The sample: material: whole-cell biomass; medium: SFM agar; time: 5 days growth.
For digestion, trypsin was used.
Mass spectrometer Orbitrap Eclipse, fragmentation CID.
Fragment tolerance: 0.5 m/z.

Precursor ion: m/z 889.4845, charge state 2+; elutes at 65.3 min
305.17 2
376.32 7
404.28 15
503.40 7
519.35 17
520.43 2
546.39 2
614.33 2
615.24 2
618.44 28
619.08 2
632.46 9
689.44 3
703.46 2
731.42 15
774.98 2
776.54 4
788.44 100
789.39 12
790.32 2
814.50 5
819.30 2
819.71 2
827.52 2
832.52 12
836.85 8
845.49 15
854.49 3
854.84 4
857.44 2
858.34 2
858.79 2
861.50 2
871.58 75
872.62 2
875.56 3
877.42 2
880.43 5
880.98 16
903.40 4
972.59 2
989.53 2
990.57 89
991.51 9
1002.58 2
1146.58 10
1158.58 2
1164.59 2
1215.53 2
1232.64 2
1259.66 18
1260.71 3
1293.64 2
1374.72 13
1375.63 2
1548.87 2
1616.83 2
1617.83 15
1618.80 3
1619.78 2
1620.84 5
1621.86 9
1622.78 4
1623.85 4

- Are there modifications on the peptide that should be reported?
  Yes, the peptide has a TMTpro tag on the N-terminus.

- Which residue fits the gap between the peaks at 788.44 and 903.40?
  Gap 114.96: aspartate (D), residue mass 115.03.

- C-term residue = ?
  Arginine [R].

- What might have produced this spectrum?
  (tmtpro)-VDIGSVDPATGSVTR 99%

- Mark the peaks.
  * 788.44 = y8
* 990.57 = b7
* 1259.66 = y13 or b10
* 519.35 = y5 or b2
* 404.28 = b1
* 1374.72 = y14
* 789.39 = y8 isotope
* 1146.58 = y12
* 632.46 = b3
* 991.51 = b7 isotope
* 376.32 = a1
* 880.43 = parent-H2O++
* 776.54 = b5
* 903.40 = y9
* 875.56 = b6
* 689.44 = b4
* 614.33 = b3-H2O
* 1375.63 = y14 isotope
* 972.59 = b7-H2O
* 1158.58 = b9
* 1002.58 = y10

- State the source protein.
  Uncharacterized protein (KY5_0716, A0A291Q2N8), residues 441 to 455.